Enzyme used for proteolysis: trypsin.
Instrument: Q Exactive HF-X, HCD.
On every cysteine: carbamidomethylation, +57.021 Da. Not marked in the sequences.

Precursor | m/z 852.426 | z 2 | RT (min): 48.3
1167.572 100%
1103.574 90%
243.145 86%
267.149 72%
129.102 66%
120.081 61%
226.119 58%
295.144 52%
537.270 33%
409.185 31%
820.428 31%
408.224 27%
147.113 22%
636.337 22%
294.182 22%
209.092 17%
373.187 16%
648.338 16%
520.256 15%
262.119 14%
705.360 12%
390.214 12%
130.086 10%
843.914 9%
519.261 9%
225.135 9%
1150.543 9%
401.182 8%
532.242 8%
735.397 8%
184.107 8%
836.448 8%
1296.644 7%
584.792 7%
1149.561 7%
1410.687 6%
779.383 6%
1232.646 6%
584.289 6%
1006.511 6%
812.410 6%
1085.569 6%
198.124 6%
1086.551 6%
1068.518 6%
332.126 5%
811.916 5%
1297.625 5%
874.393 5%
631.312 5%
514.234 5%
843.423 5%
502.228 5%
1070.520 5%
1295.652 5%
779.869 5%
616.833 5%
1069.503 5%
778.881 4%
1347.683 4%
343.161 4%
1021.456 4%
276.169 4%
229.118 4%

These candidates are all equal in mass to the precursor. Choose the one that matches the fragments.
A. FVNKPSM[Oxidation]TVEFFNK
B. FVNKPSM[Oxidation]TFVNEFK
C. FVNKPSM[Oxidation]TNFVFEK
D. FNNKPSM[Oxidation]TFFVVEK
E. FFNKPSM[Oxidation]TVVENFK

Selected: E, FFNKPSM[Oxidation]TVVENFK. b and y ions matched: 6 for A, 10 for B, 3 for C, 4 for D and 20 for E.

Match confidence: secure, 99%
Identified fragments: y1 147.113 | y2 294.182 | y3 408.224 | y4 537.270 | y5 636.337 | y6 735.397 | y7 836.448 | y9 1070.520 | y11 1295.652 | y11 2+ 648.338 | y12 2+ 705.360 | y13 2+ 778.881 | b2 295.144 | b3 409.185 | b9 1068.518 | b10 1167.572 | b10 2+ 584.289 | b11 1296.644 | b12 1410.687 | b13 2+ 779.383 | y1-H2O 129.102 | y1-NH3 130.086 | y2-H2O 276.169 | y3-H2O 390.214 | y10-CH4SO 1103.574 | b4-H2O 519.261 | b4-NH3 520.256 | b10-H2O 1149.561 | b10-NH3 1150.543 | a2 267.149 | parent-CH4SO 2+ 820.428 | parent-H2O 2+ 843.423 | parent-NH3 2+ 843.914 | internal-VE 229.118 | internal-NK 243.145 | internal-FN 262.119 | internal-PSM[Oxidation] 332.126 | internal-VEN 343.161 | internal-PSM[Oxidation]TV 532.242 | internal-PSM[Oxidation]TVV 631.312 | F immonium 120.081 | b10 2+ isotope 584.792